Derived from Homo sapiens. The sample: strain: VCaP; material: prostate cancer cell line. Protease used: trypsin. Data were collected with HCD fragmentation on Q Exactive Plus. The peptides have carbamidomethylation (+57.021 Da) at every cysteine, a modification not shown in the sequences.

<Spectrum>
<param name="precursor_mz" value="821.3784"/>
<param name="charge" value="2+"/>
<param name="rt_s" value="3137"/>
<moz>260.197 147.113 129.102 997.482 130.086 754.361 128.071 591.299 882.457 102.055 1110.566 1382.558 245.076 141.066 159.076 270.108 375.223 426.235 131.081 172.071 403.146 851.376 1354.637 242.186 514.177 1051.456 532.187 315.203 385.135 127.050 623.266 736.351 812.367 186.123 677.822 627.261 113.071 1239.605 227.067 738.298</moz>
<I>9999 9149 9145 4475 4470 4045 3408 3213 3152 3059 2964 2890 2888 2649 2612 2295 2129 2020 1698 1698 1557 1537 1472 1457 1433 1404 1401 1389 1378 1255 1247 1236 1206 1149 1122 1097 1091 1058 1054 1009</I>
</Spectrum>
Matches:
- GTEDELDKYSEDLK	0.99
Mods: none
Theoretical neutral mass: 1640.7417 Da
Precursor mass error: +0.3 ppm
Bond coverage: 11 of 13
Organism: Homo sapiens
Measured neutral mass: 1640.742 Da
Order not fixed by the main ion series: G1-T2, S10-E11
Annotation: 102.06 immonium E, 129.10 y1-H2O, 130.09 y1-NH3, 131.08 a2, 141.07 b2-H2O, 147.11 y1, 159.08 b2, 227.07 internal ED-H2O, 242.19 y2-H2O, 245.08 internal ED, 260.20 y2, 270.11 b3-H2O, 375.22 y3, 385.14 b4-H2O, 403.15 b4, 514.18 b5-H2O, 532.19 b5, 591.30 y5, 627.26 b6-H2O, 677.82 y11++, 736.35 y6-H2O, 754.36 y6, 812.37 p-H2O++, 882.46 y7, 997.48 y8, 1051.46 b9, 1110.57 y9, 1239.61 y10, 1354.64 y11, 1382.56 b12